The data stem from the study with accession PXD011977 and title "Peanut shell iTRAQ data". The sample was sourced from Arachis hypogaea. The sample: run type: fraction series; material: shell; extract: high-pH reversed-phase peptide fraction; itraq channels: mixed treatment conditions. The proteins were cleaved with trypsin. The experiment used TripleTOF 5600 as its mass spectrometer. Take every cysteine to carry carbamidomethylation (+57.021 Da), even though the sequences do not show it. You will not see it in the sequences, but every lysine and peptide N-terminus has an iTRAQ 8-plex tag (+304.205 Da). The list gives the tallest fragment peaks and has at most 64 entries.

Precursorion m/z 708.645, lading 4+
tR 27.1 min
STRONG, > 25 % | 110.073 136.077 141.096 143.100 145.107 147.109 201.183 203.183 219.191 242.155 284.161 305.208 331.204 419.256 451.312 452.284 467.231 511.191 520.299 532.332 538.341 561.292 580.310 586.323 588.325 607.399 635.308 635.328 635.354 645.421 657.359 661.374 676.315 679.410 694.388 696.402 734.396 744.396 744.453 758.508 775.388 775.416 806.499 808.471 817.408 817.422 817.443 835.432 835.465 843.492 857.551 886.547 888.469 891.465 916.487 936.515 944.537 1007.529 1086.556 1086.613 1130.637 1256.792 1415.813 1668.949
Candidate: SGADVTVASAGNQLTVQALHGVK
Assignment confidence: highly likely, 90%
Calculated monoisotopic mass: 2830.5762 Da | Matched intensity: 26% | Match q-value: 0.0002 | Measured neutral mass: 2830.551 Da | Order not shown by the fragments: S1-A3, V7-A10, G11-A18, G21-V22
Matched peaks: 451.31 = y1+, 734.40 = b5+, 817.44 = b6-H2O+, 835.43 = b6+, 635.33 = b4+, 744.45 = y4+, 607.40 = y3+, 305.21 = intact tag, 1668.95 = y13+, 110.07 = imm H, 520.30 = b3+, 916.49 = b7-H2O+, 857.55 = y5+